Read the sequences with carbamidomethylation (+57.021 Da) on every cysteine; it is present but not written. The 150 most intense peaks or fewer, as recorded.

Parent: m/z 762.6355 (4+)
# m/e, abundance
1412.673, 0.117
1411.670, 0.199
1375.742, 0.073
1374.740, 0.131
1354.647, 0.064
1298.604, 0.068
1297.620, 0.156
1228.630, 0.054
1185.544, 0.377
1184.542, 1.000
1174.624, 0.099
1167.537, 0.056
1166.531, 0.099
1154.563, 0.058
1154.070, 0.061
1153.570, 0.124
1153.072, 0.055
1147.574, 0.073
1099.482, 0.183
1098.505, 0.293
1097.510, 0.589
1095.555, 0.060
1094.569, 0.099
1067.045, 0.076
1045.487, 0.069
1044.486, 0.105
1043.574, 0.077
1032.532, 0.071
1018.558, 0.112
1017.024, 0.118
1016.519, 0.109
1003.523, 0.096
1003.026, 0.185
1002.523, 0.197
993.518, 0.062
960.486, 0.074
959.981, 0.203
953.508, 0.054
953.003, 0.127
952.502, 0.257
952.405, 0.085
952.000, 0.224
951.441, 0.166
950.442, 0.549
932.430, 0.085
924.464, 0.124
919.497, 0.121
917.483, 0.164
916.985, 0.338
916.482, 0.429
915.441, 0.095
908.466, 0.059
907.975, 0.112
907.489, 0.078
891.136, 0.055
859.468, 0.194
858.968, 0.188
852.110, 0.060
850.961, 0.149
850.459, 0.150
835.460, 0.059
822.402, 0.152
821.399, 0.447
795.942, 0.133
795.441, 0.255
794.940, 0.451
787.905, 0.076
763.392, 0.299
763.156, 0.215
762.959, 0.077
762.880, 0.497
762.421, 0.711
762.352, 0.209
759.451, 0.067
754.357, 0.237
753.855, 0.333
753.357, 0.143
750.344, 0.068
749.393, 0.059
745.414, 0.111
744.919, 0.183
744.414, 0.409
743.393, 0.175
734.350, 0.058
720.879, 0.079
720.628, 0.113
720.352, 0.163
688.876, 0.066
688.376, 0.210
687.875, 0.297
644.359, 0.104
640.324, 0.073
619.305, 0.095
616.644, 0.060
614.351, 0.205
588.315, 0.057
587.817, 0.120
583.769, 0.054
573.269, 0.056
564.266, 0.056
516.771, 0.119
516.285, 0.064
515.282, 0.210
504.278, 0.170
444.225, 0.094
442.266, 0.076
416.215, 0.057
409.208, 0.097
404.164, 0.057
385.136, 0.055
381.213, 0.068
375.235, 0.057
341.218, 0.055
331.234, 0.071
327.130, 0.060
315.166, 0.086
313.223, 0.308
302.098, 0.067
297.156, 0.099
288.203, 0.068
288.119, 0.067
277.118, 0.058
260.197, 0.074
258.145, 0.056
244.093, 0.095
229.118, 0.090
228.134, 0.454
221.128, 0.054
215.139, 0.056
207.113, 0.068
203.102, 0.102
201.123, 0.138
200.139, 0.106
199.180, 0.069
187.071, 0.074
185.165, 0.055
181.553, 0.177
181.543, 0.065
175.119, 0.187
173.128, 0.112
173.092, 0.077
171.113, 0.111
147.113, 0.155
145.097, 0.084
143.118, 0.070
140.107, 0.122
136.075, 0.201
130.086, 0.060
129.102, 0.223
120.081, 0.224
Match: TAKDVVEN[Deamidated]GETADQTLSLMEQLRGEALK
ID confidence: 98%
Alternative assignments: nothing close
Mods: deamidation on N8; Matched intensity: 39%; Cleavages seen: 20 of 27; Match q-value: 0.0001; Organism: Homo sapiens; Observed mass: 3046.513 Da; Order taken from the database: T1-A2, K3-D4, E20-E25
Peak identities:
147.113  y1
260.197  y2
331.234  y3
1043.574  y9
1174.624  y10
587.817  y10(2+)
644.359  y11(2+)
1374.740  y12
687.875  y12(2+)
744.414  y13(2+)
794.940  y14(2+)
858.968  y15(2+)
916.482  y16(2+)
952.000  y17(2+)
1002.523  y18(2+)
1067.045  y19(2+)
1095.555  y20(2+)
1153.072  y21(2+)
173.092  b2
416.215  b4
515.282  b5
258.145  b5(2+)
614.351  b6
743.393  b7
915.441  b9
1044.486  b10
573.269  b11(2+)
129.102  y1-18
130.086  y1-17
313.223  y3-18
442.266  y4-18
850.459  y15-17(2+)
907.975  y16-17(2+)
993.518  y18-18(2+)
564.266  b11-18(2+)
145.097  a2
288.119  int. GET
302.098  int. EN[Deamidated]G
315.166  int. AKD
516.285  b5 M+1
588.315  y10(2+) M+1
688.376  y12(2+) M+1
688.876  y12(2+) M+2
744.919  y13(2+) M+1
745.414  y13(2+) M+2
795.441  y14(2+) M+1
795.942  y14(2+) M+2
850.961  y15-17(2+) M+1
859.468  y15(2+) M+1
916.985  y16(2+) M+1
917.483  y16(2+) M+2
952.502  y17(2+) M+1
953.003  y17(2+) M+2
953.508  y17(2+) M+3
1003.026  y18(2+) M+1
1003.523  y18(2+) M+2
1045.487  b10 M+1
1153.570  y21(2+) M+1
1154.070  y21(2+) M+2
1154.563  y21(2+) M+3
1375.742  y12 M+1

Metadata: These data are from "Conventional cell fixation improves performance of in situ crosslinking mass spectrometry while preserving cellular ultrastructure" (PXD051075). Species listed for the study: Escherichia coli and Homo sapiens. The protease used was trypsin. Precursors were fragmented using HCD; instrument: Orbitrap Eclipse.